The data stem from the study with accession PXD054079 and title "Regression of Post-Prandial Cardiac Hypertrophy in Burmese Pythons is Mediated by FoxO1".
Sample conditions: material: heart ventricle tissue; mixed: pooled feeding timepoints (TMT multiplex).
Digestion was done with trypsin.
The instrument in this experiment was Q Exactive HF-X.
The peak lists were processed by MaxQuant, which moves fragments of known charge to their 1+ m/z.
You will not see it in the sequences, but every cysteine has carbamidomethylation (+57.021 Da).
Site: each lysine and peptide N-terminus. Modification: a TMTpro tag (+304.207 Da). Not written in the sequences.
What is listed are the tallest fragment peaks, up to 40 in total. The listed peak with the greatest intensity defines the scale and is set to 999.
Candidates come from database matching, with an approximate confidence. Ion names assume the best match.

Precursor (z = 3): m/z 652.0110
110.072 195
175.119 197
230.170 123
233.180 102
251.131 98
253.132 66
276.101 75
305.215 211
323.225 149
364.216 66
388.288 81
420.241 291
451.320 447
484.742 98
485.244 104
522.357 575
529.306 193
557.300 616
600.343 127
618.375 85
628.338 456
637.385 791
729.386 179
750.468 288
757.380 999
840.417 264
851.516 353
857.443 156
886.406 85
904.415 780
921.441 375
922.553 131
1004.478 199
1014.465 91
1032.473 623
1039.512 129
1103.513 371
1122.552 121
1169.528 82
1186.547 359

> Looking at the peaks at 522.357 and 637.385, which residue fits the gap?
Delta = 115.028; match: aspartate (D) (residue mass 115.027).

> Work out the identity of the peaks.
451.320 is y1 +K, 522.357 is y2 +A, 637.385 is y3 +D, 750.468 is y4 +I, 851.516 is y5 +T, 922.553 is y6 +A, 420.241 is b1 +D, 557.300 is b2 +H, 628.338 is b3 +A, 757.380 is b4 +E, 904.415 is b5 +M[Oxidation], 1032.473 is b6 +Q, 1103.513 is b7 +A, 840.417 is b5-CH4SO, 886.406 is b5-H2O, 1014.465 is b6-H2O, 1039.512 is b7-CH4SO, 1186.547 is b8-H2O, 529.306 is a2, 600.343 is a3, 729.386 is a4, 1004.478 is a6, 276.101 is internal-M[Oxidation]Q, 110.072 is imm H, 305.215 is whole tag

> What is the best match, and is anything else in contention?
* DHAEM[Oxidation]QATIDAK [almost certain, 99%]

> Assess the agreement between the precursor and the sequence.
The m/z should be 652.0114 in theory, so the error is -0.6 ppm.

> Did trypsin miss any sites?
Missed sites: 0.

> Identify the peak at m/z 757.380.
For m/z 757.380, the assignment is b4: the first 4 residues (DHAE), charge 1+.

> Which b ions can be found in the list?
b1, b2, b3, b4, b5, b6 and b7.